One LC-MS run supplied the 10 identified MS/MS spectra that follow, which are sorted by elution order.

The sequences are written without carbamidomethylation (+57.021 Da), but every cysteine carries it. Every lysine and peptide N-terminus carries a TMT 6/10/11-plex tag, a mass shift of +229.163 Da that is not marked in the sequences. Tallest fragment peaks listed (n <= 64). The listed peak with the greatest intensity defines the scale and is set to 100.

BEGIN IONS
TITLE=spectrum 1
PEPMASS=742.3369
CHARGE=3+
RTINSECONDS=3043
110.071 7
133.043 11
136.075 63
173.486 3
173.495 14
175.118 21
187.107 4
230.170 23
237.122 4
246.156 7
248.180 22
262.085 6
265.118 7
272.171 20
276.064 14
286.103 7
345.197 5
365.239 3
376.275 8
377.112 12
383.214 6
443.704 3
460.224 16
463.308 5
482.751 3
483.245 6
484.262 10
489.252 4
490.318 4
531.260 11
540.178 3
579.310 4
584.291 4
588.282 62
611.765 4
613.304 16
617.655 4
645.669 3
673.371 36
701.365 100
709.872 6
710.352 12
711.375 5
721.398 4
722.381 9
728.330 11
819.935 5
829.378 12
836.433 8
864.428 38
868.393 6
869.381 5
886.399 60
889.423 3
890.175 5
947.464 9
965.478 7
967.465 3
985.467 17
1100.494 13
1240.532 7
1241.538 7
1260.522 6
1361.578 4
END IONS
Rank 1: DDAGLYTCDVGTDETHAR
How sure: very high
Could also be: none found
Modifications: only the fixed ones
Calculated monoisotopic mass: 2223.9905 Da
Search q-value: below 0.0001
Order taken from the database: none
Fragment assignments:
y1: 175.118
y2: 246.156
y3: 383.214
y4: 484.262
y5: 613.304
y6: 728.330
y7: 829.378
y8: 886.399
y8++: 443.704
y9: 985.467
y10: 1100.494
y11: 1260.522
y12: 1361.578
b1: 345.197
b2: 460.224
b3: 531.260
b4: 588.282
b5: 701.365
b6: 864.428
b7: 965.478
b9: 1240.532
y8-H2O: 868.393
y9-H2O: 967.465
b7-H2O: 947.464
a5: 673.371
a6: 836.433
internal YT-CO: 237.122
internal TC: 262.085
internal YT: 265.118
internal CD: 276.064
internal TCD: 377.112
internal YTCD: 540.178
imm(H): 110.071
imm(C(cam)): 133.043
imm(Y): 136.075
cleaved tag: 230.170
b9 isotope: 1241.538

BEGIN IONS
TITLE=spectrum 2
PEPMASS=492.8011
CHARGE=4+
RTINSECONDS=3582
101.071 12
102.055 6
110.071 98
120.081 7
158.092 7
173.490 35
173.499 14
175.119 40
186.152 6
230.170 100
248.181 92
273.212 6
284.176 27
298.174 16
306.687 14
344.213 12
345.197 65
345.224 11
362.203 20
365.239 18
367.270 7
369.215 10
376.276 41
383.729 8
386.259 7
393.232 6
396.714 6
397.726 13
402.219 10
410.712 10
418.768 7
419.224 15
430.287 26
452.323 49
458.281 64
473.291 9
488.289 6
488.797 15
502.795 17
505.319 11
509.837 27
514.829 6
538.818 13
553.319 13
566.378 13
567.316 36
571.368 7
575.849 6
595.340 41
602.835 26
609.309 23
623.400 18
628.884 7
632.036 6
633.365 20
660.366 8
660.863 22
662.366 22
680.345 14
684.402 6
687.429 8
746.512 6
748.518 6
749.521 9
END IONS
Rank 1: DLHQNLDGLKK
How sure: very high
Could also be: none found
Modifications: only the fixed ones
Calculated monoisotopic mass: 1967.1772 Da
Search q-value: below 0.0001
Order taken from the database: G8-L9
Fragment assignments:
y1: 376.276
y2++: 367.270
y4++: 452.323
y5++: 509.837
y6++: 566.378
y7++: 623.400
y8++: 687.429
b1: 345.197
b2: 458.281
b3: 595.340
b3++: 298.174
b4++: 362.203
b5++: 419.224
b5-NH3++: 410.712
a2: 430.287
imm(Q): 101.071
imm(H): 110.071
cleaved tag: 230.170

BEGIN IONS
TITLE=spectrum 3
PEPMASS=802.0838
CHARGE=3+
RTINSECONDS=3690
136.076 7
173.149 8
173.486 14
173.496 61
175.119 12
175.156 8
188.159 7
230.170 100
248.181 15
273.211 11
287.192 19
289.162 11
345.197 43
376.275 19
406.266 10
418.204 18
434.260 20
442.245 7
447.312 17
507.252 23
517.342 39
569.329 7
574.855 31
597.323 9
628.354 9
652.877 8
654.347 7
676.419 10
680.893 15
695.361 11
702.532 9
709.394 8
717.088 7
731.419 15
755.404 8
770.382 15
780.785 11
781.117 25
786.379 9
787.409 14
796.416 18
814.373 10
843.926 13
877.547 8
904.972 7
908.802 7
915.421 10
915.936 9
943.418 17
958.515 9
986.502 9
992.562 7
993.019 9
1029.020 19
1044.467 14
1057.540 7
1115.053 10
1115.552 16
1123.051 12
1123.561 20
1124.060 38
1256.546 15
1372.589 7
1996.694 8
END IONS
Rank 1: GFYGCETPDDKTQAK
How sure: very high
Could also be: none found
Modifications: only the fixed ones
Calculated monoisotopic mass: 2403.2349 Da
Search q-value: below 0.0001
Order taken from the database: P8-D9, T12-Q13
Fragment assignments:
y1: 376.275
y2: 447.312
y4: 676.419
y5++: 517.342
y6++: 574.855
y8++: 680.893
y9++: 731.419
b1: 287.192
b2: 434.260
b3: 597.323
b4: 654.347
b5: 814.373
b6: 943.418
b7: 1044.467
b9: 1256.546
a2: 406.266
a3: 569.329
a5: 786.379
a6: 915.421
precursor-NH3+++: 796.416
imm(Y): 136.076
cleaved tag: 230.170

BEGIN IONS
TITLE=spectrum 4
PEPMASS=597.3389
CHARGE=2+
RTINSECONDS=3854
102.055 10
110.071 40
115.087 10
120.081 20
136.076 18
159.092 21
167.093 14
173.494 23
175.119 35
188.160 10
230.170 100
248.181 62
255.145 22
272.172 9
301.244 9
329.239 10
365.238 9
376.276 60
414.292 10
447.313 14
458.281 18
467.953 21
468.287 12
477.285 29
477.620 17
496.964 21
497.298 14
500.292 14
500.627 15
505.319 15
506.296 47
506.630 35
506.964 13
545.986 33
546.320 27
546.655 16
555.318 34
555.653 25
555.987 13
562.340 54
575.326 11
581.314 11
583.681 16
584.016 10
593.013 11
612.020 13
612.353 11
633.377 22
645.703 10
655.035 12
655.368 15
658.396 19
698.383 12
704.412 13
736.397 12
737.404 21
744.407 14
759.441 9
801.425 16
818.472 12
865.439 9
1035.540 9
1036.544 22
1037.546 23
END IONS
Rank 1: VEISYTPR
How sure: high
Could also be: none found
Modifications: only the fixed ones
Calculated monoisotopic mass: 1192.6655 Da
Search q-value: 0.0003
Order taken from the database: I3-S4, Y5-T6
Fragment assignments:
y1: 175.119
y2: 272.172
y6: 736.397
y7: 865.439
b1: 329.239
b2: 458.281
b4: 658.396
y2-NH3: 255.145
a1: 301.244
imm(E): 102.055
imm(Y): 136.076
cleaved tag: 230.170

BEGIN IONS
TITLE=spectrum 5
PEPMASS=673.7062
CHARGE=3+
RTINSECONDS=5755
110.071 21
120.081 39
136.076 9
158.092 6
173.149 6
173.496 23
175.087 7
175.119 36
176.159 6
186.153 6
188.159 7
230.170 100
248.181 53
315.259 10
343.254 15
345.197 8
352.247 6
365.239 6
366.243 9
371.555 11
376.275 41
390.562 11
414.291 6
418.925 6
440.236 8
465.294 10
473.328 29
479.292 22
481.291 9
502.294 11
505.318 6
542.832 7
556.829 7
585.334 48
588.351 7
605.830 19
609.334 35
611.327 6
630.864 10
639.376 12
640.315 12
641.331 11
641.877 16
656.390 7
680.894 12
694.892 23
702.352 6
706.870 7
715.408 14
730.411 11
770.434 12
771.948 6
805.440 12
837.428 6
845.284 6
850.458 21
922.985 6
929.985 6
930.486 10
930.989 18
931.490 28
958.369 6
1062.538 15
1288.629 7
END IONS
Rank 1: SGKPEPDIFLACAR
How sure: very high
Could also be: none found
Modifications: only the fixed ones
Calculated monoisotopic mass: 2018.1025 Da
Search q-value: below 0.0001
Order taken from the database: S1-K3, P4-E5, P6-D7, A11-A13
Fragment assignments:
y1: 175.119
y7: 850.458
y9: 1062.538
y11: 1288.629
b3++: 366.243
b5++: 479.292
b7++: 585.334
b8++: 641.877
b9++: 715.408
b10++: 771.948
y1-NH3: 158.092
imm(F): 120.081
cleaved tag: 230.170

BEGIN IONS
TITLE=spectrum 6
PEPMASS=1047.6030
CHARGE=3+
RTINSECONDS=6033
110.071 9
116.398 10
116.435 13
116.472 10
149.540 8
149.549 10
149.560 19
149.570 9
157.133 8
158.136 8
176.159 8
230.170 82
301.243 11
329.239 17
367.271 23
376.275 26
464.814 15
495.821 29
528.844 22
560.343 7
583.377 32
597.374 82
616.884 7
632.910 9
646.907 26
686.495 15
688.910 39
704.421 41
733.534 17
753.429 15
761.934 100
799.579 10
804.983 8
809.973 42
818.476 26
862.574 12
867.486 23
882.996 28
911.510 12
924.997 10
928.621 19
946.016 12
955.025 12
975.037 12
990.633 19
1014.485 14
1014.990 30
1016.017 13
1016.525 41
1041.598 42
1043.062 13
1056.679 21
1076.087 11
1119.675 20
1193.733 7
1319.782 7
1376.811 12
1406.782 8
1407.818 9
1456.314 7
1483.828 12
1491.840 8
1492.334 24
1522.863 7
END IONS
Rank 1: VKLEQHVDDLEGSLEQEKK
How sure: very high
Could also be: none found
Modifications: only the fixed ones
Calculated monoisotopic mass: 3139.7900 Da
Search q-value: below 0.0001
Order taken from the database: none
Fragment assignments:
y1: 376.275
y2: 733.534
y2++: 367.271
y3: 862.574
y4: 990.633
y4++: 495.821
y5: 1119.675
y5++: 560.343
y6++: 616.884
y7: 1319.782
y8: 1376.811
y8++: 688.910
y9++: 753.429
y10++: 809.973
y11++: 867.486
y12++: 924.997
y14++: 1043.062
y18++: 1406.782
b1: 329.239
b2: 686.495
b3: 799.579
b4: 928.621
b4++: 464.814
b5: 1056.679
b5++: 528.844
b6: 1193.733
b6++: 597.374
b7++: 646.907
b8++: 704.421
b9: 1522.863
b9++: 761.934
b10++: 818.476
b11++: 882.996
b12++: 911.510
b13++: 955.025
b15++: 1076.087
b13-H2O++: 946.016
a1: 301.243
precursor-H2O+++: 1041.598
imm(H): 110.071
cleaved tag: 230.170

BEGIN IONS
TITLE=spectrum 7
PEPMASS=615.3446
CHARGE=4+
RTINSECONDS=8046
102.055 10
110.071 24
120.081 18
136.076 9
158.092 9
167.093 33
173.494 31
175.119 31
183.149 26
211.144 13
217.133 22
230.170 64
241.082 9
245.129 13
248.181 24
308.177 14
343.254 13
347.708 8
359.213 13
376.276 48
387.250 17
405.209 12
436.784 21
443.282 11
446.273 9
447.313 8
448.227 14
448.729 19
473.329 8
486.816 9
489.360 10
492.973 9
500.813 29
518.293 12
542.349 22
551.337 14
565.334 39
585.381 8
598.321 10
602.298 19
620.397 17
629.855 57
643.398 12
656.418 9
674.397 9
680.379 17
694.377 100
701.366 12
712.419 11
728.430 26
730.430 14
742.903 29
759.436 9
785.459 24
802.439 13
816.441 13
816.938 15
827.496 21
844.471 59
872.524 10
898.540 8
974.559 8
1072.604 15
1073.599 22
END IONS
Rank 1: KGEVQEEEPFVLPLTER
How sure: very high
Could also be: none found
Modifications: only the fixed ones
Calculated monoisotopic mass: 2457.3521 Da
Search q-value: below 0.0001
Order taken from the database: K1-E3, T15-E16
Fragment assignments:
y1: 175.119
y3: 405.209
y4: 518.293
y5++: 308.177
y6: 728.430
y7: 827.496
y8: 974.559
b3++: 387.250
b4++: 436.784
b5++: 500.813
b6++: 565.334
b7++: 629.855
b8++: 694.377
b9++: 742.903
b10++: 816.441
y1-NH3: 158.092
y5-NH3: 598.321
imm(E): 102.055
imm(F): 120.081
cleaved tag: 230.170
b10++ isotope: 816.938
Likely also present: EILAELTGR (2+, m/z 615.87): y4 446.273, b3 585.381, b4 656.418, y7 759.436, b5 785.459, y8 872.524, b6 898.540

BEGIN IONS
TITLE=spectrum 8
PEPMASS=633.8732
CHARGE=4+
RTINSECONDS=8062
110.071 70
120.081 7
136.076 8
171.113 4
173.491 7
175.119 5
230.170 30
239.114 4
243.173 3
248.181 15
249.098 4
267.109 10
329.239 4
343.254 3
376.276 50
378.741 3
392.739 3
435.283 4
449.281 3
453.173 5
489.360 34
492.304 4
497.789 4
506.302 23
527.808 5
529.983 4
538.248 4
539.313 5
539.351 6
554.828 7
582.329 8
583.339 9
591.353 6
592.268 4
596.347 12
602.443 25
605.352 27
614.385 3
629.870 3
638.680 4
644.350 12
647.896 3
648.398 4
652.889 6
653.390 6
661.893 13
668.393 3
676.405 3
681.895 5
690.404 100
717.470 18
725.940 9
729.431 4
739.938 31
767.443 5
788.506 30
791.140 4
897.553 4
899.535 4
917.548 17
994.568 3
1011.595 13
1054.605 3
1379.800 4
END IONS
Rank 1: VRAPMLNPTLGVHEADLLK
How sure: very high
Could also be: none found
Modifications: only the fixed ones
Calculated monoisotopic mass: 2531.4663 Da
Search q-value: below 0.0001
Order taken from the database: A3-M5
Fragment assignments:
y1: 376.276
y2: 489.360
y3: 602.443
y4: 717.470
y5: 788.506
y6: 917.548
y7: 1054.605
y7++: 527.808
b1: 329.239
b2++: 243.173
b5++: 392.739
b6: 897.553
b6++: 449.281
b7: 1011.595
b7++: 506.302
b8++: 554.828
b9++: 605.352
b10++: 661.893
b11: 1379.800
b11++: 690.404
b12++: 739.938
b13+++: 539.313
b14+++: 582.329
b16+++: 644.350
y6-H2O: 899.535
b3-NH3: 539.351
b5-NH3: 767.443
b7-NH3: 994.568
b7-NH3++: 497.789
b9-H2O++: 596.347
b10-H2O++: 652.889
b11-NH3++: 681.895
internal LG: 171.113
internal HE-CO: 239.114
internal HE-H2O: 249.098
internal HE: 267.109
internal HEAD: 453.173
imm(H): 110.071
cleaved tag: 230.170
b10-H2O++ isotope: 653.390

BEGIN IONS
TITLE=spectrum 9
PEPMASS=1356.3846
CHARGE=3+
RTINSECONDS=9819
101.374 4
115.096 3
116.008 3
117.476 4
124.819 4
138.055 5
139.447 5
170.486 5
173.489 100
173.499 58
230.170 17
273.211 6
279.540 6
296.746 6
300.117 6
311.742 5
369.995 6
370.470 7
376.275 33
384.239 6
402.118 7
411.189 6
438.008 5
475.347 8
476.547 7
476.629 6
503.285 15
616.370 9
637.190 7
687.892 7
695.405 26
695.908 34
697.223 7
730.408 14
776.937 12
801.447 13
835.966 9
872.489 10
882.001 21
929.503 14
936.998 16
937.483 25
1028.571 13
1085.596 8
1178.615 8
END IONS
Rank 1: AMAINAAGVGPPSEPSDPAVAGDPIYPPGPPSRPEVK
How sure: high
Could also be: none found
Modifications: only the fixed ones
Calculated monoisotopic mass: 4066.1239 Da
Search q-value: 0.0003
Order taken from the database: A1-A3, P11-D23, P24-I25, P27-E35
Fragment assignments:
y1: 376.275
y2: 475.347
y11++: 695.405
y12++: 776.937
y14++: 882.001
b3: 503.285
b4: 616.370
b5: 730.408
b6: 801.447
b7: 872.489
b8: 929.503
b9: 1028.571
b10: 1085.596
a1: 273.211
internal PSD: 300.117
internal PPSE: 411.189
cleaved tag: 230.170
y11++ isotope: 695.908

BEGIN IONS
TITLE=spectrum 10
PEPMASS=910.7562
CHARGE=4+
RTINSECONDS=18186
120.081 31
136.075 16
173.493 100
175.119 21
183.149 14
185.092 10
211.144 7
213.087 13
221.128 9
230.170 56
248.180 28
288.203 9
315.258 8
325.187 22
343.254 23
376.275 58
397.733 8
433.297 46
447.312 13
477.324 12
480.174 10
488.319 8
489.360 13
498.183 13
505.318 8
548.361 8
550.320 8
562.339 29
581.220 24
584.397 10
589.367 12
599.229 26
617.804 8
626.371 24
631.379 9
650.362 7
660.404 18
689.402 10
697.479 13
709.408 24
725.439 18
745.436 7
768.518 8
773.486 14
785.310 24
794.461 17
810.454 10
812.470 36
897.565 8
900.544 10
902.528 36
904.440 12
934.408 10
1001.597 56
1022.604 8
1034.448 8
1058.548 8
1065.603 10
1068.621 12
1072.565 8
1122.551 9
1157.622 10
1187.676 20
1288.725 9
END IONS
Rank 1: LPADVSPINYSLCLKPDLLDFTFEGK
How sure: high
Could also be: none found
Modifications: only the fixed ones
Calculated monoisotopic mass: 3638.9878 Da
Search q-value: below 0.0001
Order taken from the database: P2-D4, P7-I8, N9-K15, P16-F21
Fragment assignments:
y1: 376.275
y2: 433.297
y3: 562.339
y4: 709.408
y5: 810.454
b1: 343.254
b4: 626.371
b5: 725.439
b6: 812.470
b8: 1022.604
b15++: 1065.603
b6-H2O: 794.461
a1: 315.258
internal PIN: 325.187
internal CLK: 631.379
imm(F): 120.081
imm(Y): 136.075
cleaved tag: 230.170

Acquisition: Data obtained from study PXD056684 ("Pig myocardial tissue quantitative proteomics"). Sample from Sus scrofa domesticus. Myocardial proteins were digested with trypsin on 30K filters and labelled with TMT10plex. Peptides were separated on a 50 cm C18 nano-column with a 300 min gradient and analysed on an Orbitrap Fusion by DDA with HCD fragmentation. Experimental condition: strain: Large White; material: myocardial tissue. Protease used: trypsin. Mass spectrometer Orbitrap Fusion, fragmentation HCD.